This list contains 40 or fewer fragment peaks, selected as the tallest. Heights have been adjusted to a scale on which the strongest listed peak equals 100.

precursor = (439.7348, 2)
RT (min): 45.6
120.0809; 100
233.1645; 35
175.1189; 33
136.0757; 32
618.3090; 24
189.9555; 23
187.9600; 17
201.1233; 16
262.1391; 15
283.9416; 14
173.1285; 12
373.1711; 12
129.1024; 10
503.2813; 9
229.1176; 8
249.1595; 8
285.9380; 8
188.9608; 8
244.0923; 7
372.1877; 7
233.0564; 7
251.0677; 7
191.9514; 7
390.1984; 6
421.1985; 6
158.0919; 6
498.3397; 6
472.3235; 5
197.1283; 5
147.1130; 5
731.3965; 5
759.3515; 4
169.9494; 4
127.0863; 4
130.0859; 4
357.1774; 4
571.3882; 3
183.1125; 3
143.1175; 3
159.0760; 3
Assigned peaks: 147.1130 y1 | 262.1391 y2 | 390.1984 y3 | 503.2813 y4 | 618.3090 y5 | 731.3965 y6 | 129.1024 y1-H2O | 130.0859 y1-NH3 | 372.1877 y3-H2O | 373.1711 y3-NH3 | 233.1645 a2 | 201.1233 int ID-CO | 229.1176 int ID | 244.0923 int QD | 357.1774 int DLQ | 120.0809 imm F
Proposed peptide: FIDLQDK
Confidence: very strong, 99%
Also possible: none in contention
Modified residues: none | Formula: C40H63N9O13 | Matched intensity: 54% | Bond coverage: 6 of 6 | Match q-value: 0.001 | Protein: phenylalanine--tRNA ligase (PTSG_03638, F2U661) | Protein's organism: Salpingoeca rosetta | Neutral mass: 877.455 Da | Order not shown by the fragments: none

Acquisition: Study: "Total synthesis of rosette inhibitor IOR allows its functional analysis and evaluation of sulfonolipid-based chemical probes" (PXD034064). The proteins underwent trypsin digestion.